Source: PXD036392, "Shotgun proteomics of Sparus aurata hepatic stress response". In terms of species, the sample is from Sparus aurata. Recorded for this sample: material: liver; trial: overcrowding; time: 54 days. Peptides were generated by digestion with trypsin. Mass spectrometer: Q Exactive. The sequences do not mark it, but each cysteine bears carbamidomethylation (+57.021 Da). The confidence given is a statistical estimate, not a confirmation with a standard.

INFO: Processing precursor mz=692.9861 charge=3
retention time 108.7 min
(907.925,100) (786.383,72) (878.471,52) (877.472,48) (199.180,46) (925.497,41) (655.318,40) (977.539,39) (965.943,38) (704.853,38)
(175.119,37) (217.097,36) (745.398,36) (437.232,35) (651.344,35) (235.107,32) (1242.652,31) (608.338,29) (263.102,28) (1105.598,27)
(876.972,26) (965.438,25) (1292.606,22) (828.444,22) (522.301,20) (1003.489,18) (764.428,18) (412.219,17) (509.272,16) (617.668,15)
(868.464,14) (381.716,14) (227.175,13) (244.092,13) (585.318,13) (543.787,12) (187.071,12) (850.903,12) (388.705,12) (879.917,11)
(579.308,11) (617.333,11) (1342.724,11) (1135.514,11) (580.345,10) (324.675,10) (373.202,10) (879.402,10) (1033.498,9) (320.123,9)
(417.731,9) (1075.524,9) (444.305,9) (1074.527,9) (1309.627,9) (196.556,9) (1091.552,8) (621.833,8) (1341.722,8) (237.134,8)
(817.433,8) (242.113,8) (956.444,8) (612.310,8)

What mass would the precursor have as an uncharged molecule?
Neutral mass = 3 × (m/z − 1.00728) = 2075.936 Da.

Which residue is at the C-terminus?
Arginine (R)

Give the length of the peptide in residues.
18 residues in total.

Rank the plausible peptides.
FDGGEYVSMAGEFNELRR
Confidence: 99%
Close rivals: nothing close

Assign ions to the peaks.
y_16^2+ = 907.93, y_13^2+ = 786.38, y_11^2+ = 655.32, y_17^2+ isotope = 965.94, y_12^2+ = 704.85, y_1 = 175.12, a_2 = 235.11, b_2 = 263.10, y_17^2+ = 965.44, y_11-17 = 1292.61, y_8-17 = 1003.49, int. GGE = 244.09, y_14^2+ = 850.90, b_3 = 320.12, y_6^2+ = 417.73, y_9-17 isotope = 1075.52, y_3 = 444.31, y_9-17 = 1074.53, y_11 = 1309.63, y_9 = 1091.55, y_6-17 = 817.43
Probable second peptide in the scan: IIPPGSGIVHQVNLEYLAR, 3+, precursor 692.72. Ions: b_2 = 227.18, y_4 = 522.30, y_5 = 651.34, y_6 = 764.43, y_7 = 878.47, y_8 = 977.54, y_9 = 1105.60, y_10 = 1242.65, y_11 = 1341.72